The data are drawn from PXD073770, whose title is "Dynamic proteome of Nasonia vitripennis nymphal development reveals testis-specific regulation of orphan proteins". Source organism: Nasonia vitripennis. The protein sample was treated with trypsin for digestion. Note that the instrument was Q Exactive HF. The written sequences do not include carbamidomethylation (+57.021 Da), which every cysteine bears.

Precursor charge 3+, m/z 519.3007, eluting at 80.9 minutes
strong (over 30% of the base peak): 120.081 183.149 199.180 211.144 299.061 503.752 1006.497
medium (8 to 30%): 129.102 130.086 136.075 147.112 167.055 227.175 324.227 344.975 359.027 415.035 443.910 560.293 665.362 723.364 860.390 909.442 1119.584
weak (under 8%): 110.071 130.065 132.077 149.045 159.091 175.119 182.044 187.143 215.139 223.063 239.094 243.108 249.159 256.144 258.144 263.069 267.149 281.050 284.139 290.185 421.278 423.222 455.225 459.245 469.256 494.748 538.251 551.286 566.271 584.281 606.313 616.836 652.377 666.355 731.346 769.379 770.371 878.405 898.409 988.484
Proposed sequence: LLPLLPWGKDFEK
Chance of being right: 0.99
Next best: nothing close
Chemical formula: C77H118N16O18
Monoisotopic mass: 1554.8810 Da
Intensity explained: 71%
Cleavages seen: 9 of 12
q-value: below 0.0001
Protein match: Dipeptidyl peptidase 3 (100117644, A0A7M7H393)
Protein's organism: Nasonia vitripennis
Measured neutral mass: 1554.880 Da
Residues the ladder does not order: G8-K9, F11-E12
Fragment assignments: 120.08 [imm(F)], 129.10 [y1-H2O], 130.09 [y1-NH3], 147.11 [y1], 159.09 [imm(W)], 183.15 [int LP-CO], 199.18 [a2], 211.14 [int LP], 227.18 [b2], 256.14 [int PW-CO], 258.14 [y2-H2O], 284.14 [int PW], 324.23 [b3], 421.28 [int PLLP], 423.22 [y3], 443.91 [y11 3+], 455.23 [y7 2+], 469.26 [int PWGK], 494.75 [y8-H2O 2+], 503.75 [y8 2+], 538.25 [y4], 551.29 [y9-H2O 2+], 560.29 [y9 2+], 584.28 [int PWGKD], 616.84 [y10 2+], 665.36 [y11 2+], 723.36 [y6], 731.35 [int PWGKDF], 909.44 [y7], 988.48 [y8-H2O], 1006.50 [y8], 1119.58 [y9]